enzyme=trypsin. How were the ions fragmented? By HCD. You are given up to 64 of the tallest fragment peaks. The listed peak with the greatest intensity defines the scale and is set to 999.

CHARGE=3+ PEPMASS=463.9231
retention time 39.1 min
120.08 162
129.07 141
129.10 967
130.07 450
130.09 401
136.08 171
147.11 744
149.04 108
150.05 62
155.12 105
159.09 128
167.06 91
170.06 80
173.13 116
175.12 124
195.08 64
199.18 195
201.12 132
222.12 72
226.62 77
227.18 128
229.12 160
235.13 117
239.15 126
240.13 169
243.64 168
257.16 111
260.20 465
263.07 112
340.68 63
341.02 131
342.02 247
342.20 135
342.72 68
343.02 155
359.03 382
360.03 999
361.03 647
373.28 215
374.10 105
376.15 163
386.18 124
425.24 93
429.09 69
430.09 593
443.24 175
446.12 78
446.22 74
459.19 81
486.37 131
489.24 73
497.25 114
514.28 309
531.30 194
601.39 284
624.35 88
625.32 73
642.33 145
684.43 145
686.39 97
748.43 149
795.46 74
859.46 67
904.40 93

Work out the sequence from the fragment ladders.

With m/z 463.9231 and charge 3+, the precursor has a neutral mass of 1388.747 Da.

y ladder from the C-terminus, baseline water + proton = 19.018:
y1 147.11: +128.09 = K
y2 260.20: +113.09 = L/I
y3 373.28: +113.08 = L/I
y4 486.37: +113.09 = L/I
y5 601.39: +115.02 = D
y6 748.43: +147.04 = M(+15.99)
How far from the last y ion to MH+? 641.32 = a gap (residues unknown)

Reading from the N-terminal end, the b series starts at a proton (1.007):
b2 257.16: +256.15 = perhaps K + Q (order unknown)
b3 443.24: +186.08 = W
b4 514.28: +71.04 = A
b5 642.33: +128.05 = Q
b7 904.40: +262.07 = perhaps D + M(+15.99), or M + M (order unknown)

Reading, N- to C-terminus: (256.15 Da)WAQM(+15.99)DLLLK (unresolved stretches are given as masses). Each L may be isoleucine.

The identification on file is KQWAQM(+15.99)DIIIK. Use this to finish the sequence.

- KQ: calculated 256.154, observed 256.15
Peptide mass: 1388.749 Da (calculated).

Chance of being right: 99%
Marked peaks:
129.10,y1-H2O
147.11,y1
260.20,y2
130.09,y1-NH3
514.28,b4
601.39,y5
373.28,y3
443.24,b3
240.13,b2-NH3
376.15,int M(+15.99)DI
120.08,b2-H2O²⁺
748.43,y6
642.33,b5
684.43,y6-CH4SO
342.20,int DII
486.37,y4
159.09,W immonium
239.15,b2-H2O
386.18,b6-H2O²⁺
497.25,b4-NH3
257.16,b2
904.40,b7
489.24,int M(+15.99)DII
625.32,b5-NH3
222.12,b3²⁺
859.46,y7-NH3